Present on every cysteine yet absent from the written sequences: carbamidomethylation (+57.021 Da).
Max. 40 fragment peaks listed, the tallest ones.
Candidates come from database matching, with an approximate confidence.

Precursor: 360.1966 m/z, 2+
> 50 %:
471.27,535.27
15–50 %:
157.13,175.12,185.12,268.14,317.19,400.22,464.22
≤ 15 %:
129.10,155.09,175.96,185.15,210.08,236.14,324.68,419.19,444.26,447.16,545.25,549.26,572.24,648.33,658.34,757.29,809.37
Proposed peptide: ALAM(+15.99)AAR
How sure: 99%
Cleavages seen: 5 of 6
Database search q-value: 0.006
Species: Mus musculus
Precursor neutral mass: 718.379 Da
Order not shown by the fragments: none
Peak annotations:
157.13 → a2
175.12 → y1
185.12 → b2
236.14 → y5-64^2+
268.14 → y5^2+
317.19 → y3
324.68 → y6^2+
400.22 → y4-64
464.22 → y4
471.27 → y5-64
535.27 → y5
545.25 → b6
648.33 → y6

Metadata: The sample derives from Mus musculus. The sample: material: tandem affinity purification eluate from stable cell line lysate. Proteins were subjected to digestion with trypsin. Data were collected on TripleTOF 5600.